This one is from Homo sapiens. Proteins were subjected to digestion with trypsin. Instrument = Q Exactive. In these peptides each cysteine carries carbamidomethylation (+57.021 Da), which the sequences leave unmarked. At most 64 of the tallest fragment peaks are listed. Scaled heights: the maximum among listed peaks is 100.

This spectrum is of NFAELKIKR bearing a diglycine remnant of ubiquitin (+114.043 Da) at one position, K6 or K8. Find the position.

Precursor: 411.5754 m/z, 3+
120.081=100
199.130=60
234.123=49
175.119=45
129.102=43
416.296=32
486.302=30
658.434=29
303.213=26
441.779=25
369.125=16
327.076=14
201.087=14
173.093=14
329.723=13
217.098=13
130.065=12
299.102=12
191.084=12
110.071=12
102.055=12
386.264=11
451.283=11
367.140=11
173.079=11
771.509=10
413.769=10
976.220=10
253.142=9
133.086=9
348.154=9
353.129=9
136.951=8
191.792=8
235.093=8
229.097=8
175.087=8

The residue carrying it is K6: NFAELK[GG]IKR. Take y2 at 303.213 and y3 at 416.296: this evidence fits K6 and not K8.

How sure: 0.99
Matched peaks: 120.081 imm F; 234.123 a2; 175.119 y1; 416.296 y3; 486.302 y7^2+; 658.434 y4; 303.213 y2; 441.779 y6-H2O^2+; 201.087 int AE; 173.093 int AE-CO; 329.723 y4^2+; 102.055 imm E; 386.264 y5^2+; 348.154 int FAE